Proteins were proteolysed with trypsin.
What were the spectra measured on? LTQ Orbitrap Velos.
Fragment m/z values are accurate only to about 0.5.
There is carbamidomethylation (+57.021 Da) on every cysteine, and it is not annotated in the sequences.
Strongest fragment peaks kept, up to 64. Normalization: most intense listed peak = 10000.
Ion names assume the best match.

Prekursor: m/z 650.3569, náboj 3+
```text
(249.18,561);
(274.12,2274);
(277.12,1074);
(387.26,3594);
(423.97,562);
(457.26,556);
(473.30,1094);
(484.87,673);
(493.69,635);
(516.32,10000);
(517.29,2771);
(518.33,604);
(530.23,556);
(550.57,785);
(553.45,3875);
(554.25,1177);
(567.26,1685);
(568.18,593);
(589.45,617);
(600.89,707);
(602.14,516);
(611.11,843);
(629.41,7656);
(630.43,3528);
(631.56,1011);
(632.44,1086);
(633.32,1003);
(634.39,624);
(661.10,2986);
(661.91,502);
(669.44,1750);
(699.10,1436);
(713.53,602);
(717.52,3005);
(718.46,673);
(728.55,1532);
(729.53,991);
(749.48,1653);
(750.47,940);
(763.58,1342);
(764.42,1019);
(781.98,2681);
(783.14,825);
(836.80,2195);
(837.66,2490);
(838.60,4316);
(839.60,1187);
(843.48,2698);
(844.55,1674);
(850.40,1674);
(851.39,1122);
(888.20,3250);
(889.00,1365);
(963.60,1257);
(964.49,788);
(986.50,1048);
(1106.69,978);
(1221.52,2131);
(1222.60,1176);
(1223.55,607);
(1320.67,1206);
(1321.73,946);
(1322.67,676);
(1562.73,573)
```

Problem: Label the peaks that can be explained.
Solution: [(274.12, "y2 +VR"), (387.26, "y3 +I"), (516.32, "y4 +E"), (629.41, "y5 +L"), (728.55, "y6 +V"), (843.48, "y7 +D"), (986.50, "y8 +E(me)"), (493.69, "y8++"), (550.57, "y9++ +L"), (600.89, "y10++ +T"), (699.10, "y12++ +PV"), (763.58, "y13++ +E"), (836.80, "y14++ +F"), (277.12, "b2 +LY"), (749.48, "b6"), (850.40, "b7 +T"), (963.60, "b8 +L"), (1106.69, "b9 +E(me)"), (1221.52, "b10 +D"), (611.11, "b10++"), (1320.67, "b11 +V"), (661.10, "b11++"), (717.52, "b12++ +L"), (1562.73, "b13 +E"), (781.98, "b13++"), (838.60, "b14++ +I"), (888.20, "b15++ +V"), (484.87, "y8-H2O++"), (473.30, "b8-H2O++"), (249.18, "a2"), (553.45, "b4 or b9++"), (517.29, "y4 13C"), (630.43, "y5 13C"), (750.47, "b6 13C"), (844.55, "y7 13C"), (851.39, "b7 13C"), (964.49, "b8 13C"), (1222.60, "b10 13C"), (1321.73, "b11 13C")]

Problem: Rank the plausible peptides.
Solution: LYFEPVTLE(me)DVLEIVR
Posterior probability: 90%

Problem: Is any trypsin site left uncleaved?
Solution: None.

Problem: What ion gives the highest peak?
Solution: It is y4 at m/z 516.32: the last 4 residues (EIVR), charge 1+.

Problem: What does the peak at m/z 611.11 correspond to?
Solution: The ion b10++ gives the peak at m/z 611.11; it corresponds to the first 10 residues (LYFEPVTLED), charge 2+.